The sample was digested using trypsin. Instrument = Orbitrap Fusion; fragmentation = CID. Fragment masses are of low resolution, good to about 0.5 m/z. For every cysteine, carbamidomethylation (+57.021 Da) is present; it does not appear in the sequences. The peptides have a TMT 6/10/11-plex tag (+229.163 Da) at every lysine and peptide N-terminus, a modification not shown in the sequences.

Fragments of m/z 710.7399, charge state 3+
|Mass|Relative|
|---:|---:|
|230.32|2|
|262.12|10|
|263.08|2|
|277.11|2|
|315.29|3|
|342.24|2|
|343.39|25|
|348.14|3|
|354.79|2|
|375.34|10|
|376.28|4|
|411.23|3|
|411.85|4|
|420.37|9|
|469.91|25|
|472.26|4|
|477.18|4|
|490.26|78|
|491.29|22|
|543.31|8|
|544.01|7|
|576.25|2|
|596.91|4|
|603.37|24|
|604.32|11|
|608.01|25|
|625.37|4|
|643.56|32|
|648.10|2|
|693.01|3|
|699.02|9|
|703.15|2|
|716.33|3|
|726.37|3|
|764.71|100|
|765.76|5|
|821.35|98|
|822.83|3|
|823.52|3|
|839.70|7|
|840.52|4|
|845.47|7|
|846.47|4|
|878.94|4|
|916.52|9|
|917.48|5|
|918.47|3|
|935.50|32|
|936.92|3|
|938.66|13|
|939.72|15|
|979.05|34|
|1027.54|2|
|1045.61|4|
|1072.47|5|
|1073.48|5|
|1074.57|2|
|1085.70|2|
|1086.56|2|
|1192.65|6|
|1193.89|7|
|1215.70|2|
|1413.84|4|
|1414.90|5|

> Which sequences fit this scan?
IPGGATLVFEAELLDISR
Reliability: 0.99

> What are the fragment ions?
y2 262.12 | y3 375.34 | y4 490.26 | y5 603.37 | y6 716.33 | y7 845.47 | y8 916.52 | y9 1045.61 | y10 1192.65 | y10^2+ 596.91 | b1 343.39 | b5 625.37 | b6 726.37 | b7^2+ 420.37 | b8 938.66 | b8^2+ 469.91 | b9 1085.70 | b9^2+ 543.31 | b10^2+ 608.01 | b11^2+ 643.56 | b12 1414.90 | b13^2+ 764.71 | b14^2+ 821.35 | b16^2+ 935.50 | y4-H2O 472.26 | b12-H2O^2+ 699.02 | a1 315.29 | y3 13C 376.28 | y4 13C 491.29 | y5 13C 604.32 | y7 13C 846.47 | y8 13C 917.48

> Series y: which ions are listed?
y2, y3, y4, y5, y6, y7, y8, y9 and y10.